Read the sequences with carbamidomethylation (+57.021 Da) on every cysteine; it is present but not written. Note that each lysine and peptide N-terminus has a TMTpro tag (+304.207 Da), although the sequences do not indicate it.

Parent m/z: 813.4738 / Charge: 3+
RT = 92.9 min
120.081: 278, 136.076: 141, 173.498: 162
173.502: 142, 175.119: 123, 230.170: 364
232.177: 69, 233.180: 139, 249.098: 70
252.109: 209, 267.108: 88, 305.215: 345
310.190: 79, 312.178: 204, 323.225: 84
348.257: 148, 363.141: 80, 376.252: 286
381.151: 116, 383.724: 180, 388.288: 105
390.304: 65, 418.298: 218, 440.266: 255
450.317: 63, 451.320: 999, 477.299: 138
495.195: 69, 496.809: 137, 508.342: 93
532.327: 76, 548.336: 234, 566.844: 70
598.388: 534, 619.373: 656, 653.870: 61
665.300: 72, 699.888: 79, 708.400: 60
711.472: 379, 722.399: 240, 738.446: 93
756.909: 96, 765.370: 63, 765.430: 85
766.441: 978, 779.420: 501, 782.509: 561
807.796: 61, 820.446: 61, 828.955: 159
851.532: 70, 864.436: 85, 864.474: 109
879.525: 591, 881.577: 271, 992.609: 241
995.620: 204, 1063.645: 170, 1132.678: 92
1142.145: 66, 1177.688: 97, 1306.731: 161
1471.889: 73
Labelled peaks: 451.320 -> y1 +K; 598.388 -> y2 +F; 711.472 -> y3 +L; 782.509 -> y4 +A; 881.577 -> y5 +V; 995.620 -> y6 +N; 1132.678 -> y7 +H; 566.844 -> y7(2+); 376.252 -> b1 +A; 477.299 -> b2 +T; 548.336 -> b3 +A; 619.373 -> b4 +A; 766.441 -> b5 +F; 879.525 -> b6 +I; 992.609 -> b7 +L; 1063.645 -> b8 +A; 1177.688 -> b9 +N; 1306.731 -> b10 +E; 722.399 -> b11(2+) +H; 779.420 -> b12(2+) +N; 828.955 -> b13(2+) +V; 864.474 -> b14(2+) +A; 820.446 -> b13-NH3(2+); 348.257 -> a1; 738.446 -> a5; 851.532 -> a6; 807.796 -> parent-NH3(3+); 249.098 -> internal EH-H2O; 252.109 -> internal HN; 267.108 -> internal EH; 363.141 -> internal NEH-H2O; 381.151 -> internal NEH; 495.195 -> internal NEHN; 120.081 -> Imm-F; 305.215 -> intact tag
Top candidate: ATAAFILANEHNVALFK, 99%
PTMs: only the fixed ones | Calculated monoisotopic mass: 2437.3979 Da | Bonds covered: 16 of 16 | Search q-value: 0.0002 | Precursor neutral mass: 2437.400 Da | Order not shown by the fragments: none

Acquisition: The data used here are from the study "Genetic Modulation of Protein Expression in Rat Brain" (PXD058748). Organism(s): Rattus norvegicus. For digestion, trypsin was used. The instrument in this experiment was Orbitrap Fusion; ions were fragmented by HCD.